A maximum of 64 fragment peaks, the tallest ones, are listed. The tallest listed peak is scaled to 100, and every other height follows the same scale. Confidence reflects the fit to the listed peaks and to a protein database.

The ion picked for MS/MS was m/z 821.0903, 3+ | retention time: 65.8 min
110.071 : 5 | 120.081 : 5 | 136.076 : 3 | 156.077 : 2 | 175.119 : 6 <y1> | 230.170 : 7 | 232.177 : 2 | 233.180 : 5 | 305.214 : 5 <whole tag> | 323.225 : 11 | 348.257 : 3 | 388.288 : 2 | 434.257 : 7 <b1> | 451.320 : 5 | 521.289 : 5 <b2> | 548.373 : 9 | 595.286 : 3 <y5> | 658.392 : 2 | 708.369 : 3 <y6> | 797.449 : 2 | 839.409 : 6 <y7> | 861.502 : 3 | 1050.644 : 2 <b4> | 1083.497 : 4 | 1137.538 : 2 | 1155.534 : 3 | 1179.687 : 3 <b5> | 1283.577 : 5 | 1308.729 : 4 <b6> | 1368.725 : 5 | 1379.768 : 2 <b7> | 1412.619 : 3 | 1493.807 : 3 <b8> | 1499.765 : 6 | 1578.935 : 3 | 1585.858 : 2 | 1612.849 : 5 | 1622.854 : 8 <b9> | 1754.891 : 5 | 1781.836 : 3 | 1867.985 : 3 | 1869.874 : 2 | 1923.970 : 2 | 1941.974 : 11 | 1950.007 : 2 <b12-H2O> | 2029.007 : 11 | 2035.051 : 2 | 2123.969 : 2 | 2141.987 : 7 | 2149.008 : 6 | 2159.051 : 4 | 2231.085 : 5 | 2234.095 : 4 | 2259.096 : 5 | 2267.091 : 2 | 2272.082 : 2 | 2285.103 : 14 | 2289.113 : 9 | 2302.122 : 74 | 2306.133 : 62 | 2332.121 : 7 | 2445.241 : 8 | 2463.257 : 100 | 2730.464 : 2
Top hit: (tmtpro)-ESPK(tmtpro)EEANEMLTTMSR (confidence 0.90)
PTMs: a TMTpro tag on the N-terminus and a TMTpro tag on K4
Formula: C90[13C]14H175N23[15N]4O36S2
Mass error: +0.2 ppm
Share of listed intensity explained: 11%
Measured neutral mass: 2460.249 Da
Residues whose order the peaks leave open: P3-K4, T12-S15

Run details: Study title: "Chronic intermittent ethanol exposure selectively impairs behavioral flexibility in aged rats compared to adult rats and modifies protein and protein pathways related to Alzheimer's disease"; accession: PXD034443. In terms of species, the sample is from Rattus norvegicus. Sample conditions: material: hippocampus; time: aged (70 weeks old at start); tmt mix: ethanol gavage and water gavage rats; fraction: 19. Proteins were subjected to digestion with trypsin. Instrument used: Q Exactive HF.